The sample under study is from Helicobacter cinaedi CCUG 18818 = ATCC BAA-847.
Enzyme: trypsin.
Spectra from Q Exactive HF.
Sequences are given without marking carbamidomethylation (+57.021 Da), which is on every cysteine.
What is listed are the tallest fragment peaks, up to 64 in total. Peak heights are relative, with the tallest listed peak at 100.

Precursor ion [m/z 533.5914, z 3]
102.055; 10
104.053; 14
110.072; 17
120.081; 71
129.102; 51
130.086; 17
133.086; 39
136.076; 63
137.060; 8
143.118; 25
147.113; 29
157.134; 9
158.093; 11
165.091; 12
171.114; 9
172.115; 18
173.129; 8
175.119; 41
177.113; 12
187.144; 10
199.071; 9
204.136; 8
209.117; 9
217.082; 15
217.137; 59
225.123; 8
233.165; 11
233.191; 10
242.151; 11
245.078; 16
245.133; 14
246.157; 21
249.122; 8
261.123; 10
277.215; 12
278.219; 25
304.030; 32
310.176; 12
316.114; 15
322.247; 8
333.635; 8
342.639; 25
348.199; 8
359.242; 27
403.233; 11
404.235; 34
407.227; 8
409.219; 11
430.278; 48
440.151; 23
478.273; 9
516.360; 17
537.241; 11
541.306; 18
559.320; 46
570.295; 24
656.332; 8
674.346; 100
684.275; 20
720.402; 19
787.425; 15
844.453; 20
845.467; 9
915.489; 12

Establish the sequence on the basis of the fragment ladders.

Precursor record: m/z 533.5914 | charge 3+ | neutral mass 1597.752 Da.

y series, reading in from the C-terminus, initial value water plus a proton (19.018):
y1 175.119: +156.101 = R
y2 246.157: +71.038 = A
y3 359.242: +113.085 = L/I
y4 430.278: +71.036 = A
y5 559.320: +129.042 = E
y6 674.346: +115.026 = D
y7 787.425: +113.079 = L/I
y8 844.453: +57.028 = G
y9 915.489: +71.036 = A
Gap from the last y ion to MH+: 683.27 = a gap (residues unknown)

b series | from N-terminus | start H+ (1.007):
b2 245.133: +244.126 = a gap (could be F + P, or L/I + M, in either order)
b4 537.241: +292.108 = a gap (could be E + Y, in either order)
b5 684.275: +147.034 = M(+15.99)

Combined: [244.126 Da][292.108 Da]M[Oxidation]AGLDEALAR. These steps give only the mass of each gap. Each L may be isoleucine.

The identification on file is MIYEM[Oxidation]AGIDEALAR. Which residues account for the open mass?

Gap 244.126 -> MI (244.125)
Gap 292.108 -> YE (292.106)
The peptide's calculated mass is 1597.748 Da.

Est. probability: 98%
Fragment ions: 674.346 = y6, 136.076 = imm(Y), 217.137 = a2, 430.278 = y4, 559.320 = y5, 175.119 = y1, 359.242 = y3, 143.118 = internal GI-28, 440.151 = internal YEM[Oxidation], 246.157 = y2, 684.275 = b5, 844.453 = y8, 541.306 = y5-18, 245.078 = internal DE, 787.425 = y7, 316.114 = internal DEA, 217.082 = internal DE-28, 245.133 = b2, 104.053 = imm(M), 915.489 = y9, 242.151 = internal AGI, 158.093 = y1-17, 537.241 = b4, 102.055 = imm(E), 171.114 = internal GI, 656.332 = y6-18